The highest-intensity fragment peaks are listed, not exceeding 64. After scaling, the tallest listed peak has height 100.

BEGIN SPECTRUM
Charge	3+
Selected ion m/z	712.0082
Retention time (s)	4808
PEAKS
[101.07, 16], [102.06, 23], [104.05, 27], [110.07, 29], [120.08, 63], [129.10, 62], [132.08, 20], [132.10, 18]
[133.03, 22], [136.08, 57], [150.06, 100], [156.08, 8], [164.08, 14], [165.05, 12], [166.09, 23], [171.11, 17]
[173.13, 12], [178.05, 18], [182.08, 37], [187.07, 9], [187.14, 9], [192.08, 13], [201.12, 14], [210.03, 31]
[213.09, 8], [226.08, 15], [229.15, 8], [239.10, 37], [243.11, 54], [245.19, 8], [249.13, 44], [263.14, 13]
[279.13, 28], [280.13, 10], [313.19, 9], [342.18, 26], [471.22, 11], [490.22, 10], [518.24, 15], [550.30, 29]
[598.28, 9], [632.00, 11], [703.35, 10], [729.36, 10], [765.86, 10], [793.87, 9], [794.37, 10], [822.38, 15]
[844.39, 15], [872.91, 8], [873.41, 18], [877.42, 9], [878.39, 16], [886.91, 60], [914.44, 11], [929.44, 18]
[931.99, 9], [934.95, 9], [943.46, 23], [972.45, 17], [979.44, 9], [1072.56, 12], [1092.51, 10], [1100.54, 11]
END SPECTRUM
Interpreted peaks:
150.06,y1 +M
249.13,y2 +V
598.28,y15 3+
243.11,b2 +NQ
342.18,b3 +V
471.22,b4 +E
844.39,b7 +KNM
972.45,b8 +Q
1100.54,b9 +K
729.36,b12 2+ +VEE
793.87,b13 2+ +E
822.38,b14 2+ +G
886.91,b15 2+ +E
943.46,b16 2+ +I
226.08,b2-NH3
878.39,b15-NH3 2+
934.95,b16-NH3 2+
1072.56,a9
101.07,imm Q
102.06,imm E
104.05,imm M
794.37,b13 2+ 13C
Shortlist:
1. NQVEKNMQKVEEEGEIVM, confident, 99%
Modifications: none | Calculated mass: 2133.0082 Da | Intensity explained: 40% | Cleavages seen: 12 of 17 | Protein match: Rap guanine nucleotide exchange factor 2 (RAPGEF2, Q9Y4G8) | Location: 236-253

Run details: Biological source: Homo sapiens. Sample conditions: material: prefrontal cortex, sarkosyl-insoluble filament extract; clinical group: FTLD-TDP type C; extract: sarkosyl-insoluble, chymotrypsin digest; fraction: 1. The protein sample was treated with chymotrypsin for digestion. The fragmentation method was HCD, and the measurements were made on Q Exactive Plus.